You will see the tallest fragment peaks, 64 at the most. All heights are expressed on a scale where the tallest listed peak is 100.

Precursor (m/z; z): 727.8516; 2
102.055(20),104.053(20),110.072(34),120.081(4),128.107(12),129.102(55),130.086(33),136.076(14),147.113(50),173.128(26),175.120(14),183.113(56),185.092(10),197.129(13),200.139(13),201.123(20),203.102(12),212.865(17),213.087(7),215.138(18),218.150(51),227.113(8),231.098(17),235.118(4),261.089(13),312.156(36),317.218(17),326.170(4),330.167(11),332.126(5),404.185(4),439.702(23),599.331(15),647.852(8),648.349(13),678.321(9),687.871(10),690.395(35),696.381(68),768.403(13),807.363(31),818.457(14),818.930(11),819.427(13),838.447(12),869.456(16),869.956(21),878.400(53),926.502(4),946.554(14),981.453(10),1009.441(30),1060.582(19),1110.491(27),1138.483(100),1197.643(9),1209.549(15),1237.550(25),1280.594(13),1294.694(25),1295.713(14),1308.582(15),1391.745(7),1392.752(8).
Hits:
- SREAYAEAMEVAK - very strong, 99%
PTMs: none | Explained intensity: 50% | Bond coverage: 7 of 12 | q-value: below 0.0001 | Species: Dreissena polymorpha | Observed mass: 1453.689 Da
What each peak is: y1+ = 147.11; y2+ = 218.15; y3+ = 317.22; b6+ = 678.32; b7+ = 807.36; b7++ = 404.19; b8+ = 878.40; b8++ = 439.70; b9+ = 1009.44; b10+ = 1138.48; b11+ = 1237.55; b12+ = 1308.58; y1-H2O+ = 129.10; y1-NH3+ = 130.09; y2-H2O+ = 200.14; y2-NH3+ = 201.12; b2-NH3+ = 227.11; a10+ = 1110.49; a11+ = 1209.55; a12+ = 1280.59; int. EAM = 332.13; imm(E) = 102.06; imm(M) = 104.05; imm(Y) = 136.08

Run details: Sample species: Dreissena polymorpha. The protein sample was treated with trypsin for digestion. Acquisition instrument: Q Exactive.